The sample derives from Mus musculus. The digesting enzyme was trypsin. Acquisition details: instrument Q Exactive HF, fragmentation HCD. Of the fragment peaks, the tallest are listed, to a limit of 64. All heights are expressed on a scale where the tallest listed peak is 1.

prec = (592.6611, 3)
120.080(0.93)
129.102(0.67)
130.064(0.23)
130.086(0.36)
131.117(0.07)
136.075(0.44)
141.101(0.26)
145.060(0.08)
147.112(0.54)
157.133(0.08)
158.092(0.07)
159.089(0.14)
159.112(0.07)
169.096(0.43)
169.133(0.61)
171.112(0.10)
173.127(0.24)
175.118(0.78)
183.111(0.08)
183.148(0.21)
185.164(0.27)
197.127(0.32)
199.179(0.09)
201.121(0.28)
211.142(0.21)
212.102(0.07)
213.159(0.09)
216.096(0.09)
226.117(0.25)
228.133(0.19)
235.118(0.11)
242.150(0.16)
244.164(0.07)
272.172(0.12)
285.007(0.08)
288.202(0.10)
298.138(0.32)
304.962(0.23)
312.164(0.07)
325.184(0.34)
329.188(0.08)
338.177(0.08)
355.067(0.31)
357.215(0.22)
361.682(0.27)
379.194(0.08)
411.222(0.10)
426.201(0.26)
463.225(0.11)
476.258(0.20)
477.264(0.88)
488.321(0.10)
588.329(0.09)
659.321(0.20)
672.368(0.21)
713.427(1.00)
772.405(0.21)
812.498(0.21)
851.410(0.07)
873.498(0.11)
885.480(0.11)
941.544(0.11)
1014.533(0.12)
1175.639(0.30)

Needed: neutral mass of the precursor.
By the relation M = (m/z − 1.00728) × 3, M is 1774.961 Da.

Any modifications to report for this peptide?
None to report.

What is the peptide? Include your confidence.
IPVQYPHEVPQISIR
Posterior probability: 99%

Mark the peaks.
175.118 (y1 +R), 288.202 (y2 +I), 488.321 (y4 +IS), 713.427 (y6 +PQ), 357.215 (y6(2+)), 812.498 (y7 +V), 941.544 (y8 +E), 1175.639 (y10 +PH), 588.329 (y10(2+)), 211.142 (b2 +IP), 158.092 (y1-NH3), 183.148 (a2), 325.184 (internal PVQ), 463.225 (internal PHEV), 136.075 (Imm-Y)